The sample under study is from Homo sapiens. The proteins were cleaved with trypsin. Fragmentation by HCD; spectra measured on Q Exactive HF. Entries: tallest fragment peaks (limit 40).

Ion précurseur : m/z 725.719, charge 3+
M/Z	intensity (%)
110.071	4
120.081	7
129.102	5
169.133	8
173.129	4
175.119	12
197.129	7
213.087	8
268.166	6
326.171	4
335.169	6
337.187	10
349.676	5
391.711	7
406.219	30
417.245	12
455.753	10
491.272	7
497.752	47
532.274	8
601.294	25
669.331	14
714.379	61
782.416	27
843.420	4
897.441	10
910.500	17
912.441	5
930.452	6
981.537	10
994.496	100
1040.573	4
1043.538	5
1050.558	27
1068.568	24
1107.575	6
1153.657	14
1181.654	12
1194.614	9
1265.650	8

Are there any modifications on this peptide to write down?
No modifications to list.

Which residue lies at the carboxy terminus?
The residue is arginine (R).

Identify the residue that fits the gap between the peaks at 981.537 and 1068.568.
Difference 87.031, in line with serine (S) (residue mass 87.032).

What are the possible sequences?
SRLEDIPVASLPDLHDIER (0.99)

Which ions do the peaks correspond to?
m/z 175.12: y1
m/z 417.25: y3
m/z 532.27: y4
m/z 669.33: y5
m/z 335.17: y5++
m/z 782.42: y6
m/z 391.71: y6++
m/z 897.44: y7
m/z 994.50: y8
m/z 497.75: y8++
m/z 1107.58: y9
m/z 1194.61: y10
m/z 1265.65: y11
m/z 601.29: b5
m/z 714.38: b6
m/z 406.22: b7++
m/z 910.50: b8
m/z 455.75: b8++
m/z 981.54: b9
m/z 491.27: b9++
m/z 1068.57: b10
m/z 1181.65: b11
m/z 1050.56: b10-H2O
m/z 1040.57: a10
m/z 1153.66: a11
m/z 169.13: internal-PV-CO
m/z 197.13: internal-PV
m/z 213.09: internal-PD
m/z 268.17: internal-PVA
m/z 326.17: internal-DIP
m/z 110.07: H immonium

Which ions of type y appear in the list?
y1, y3, y4, y5, y6, y7, y8, y9, y10 and y11.

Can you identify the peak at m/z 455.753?
The m/z 455.753 peak is b8++, meaning the first 8 residues (SRLEDIPV), charge 2+.

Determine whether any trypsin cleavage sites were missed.
The count is 1, after R2.

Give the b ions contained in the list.
b5, b6, b7, b8, b9, b10 and b11.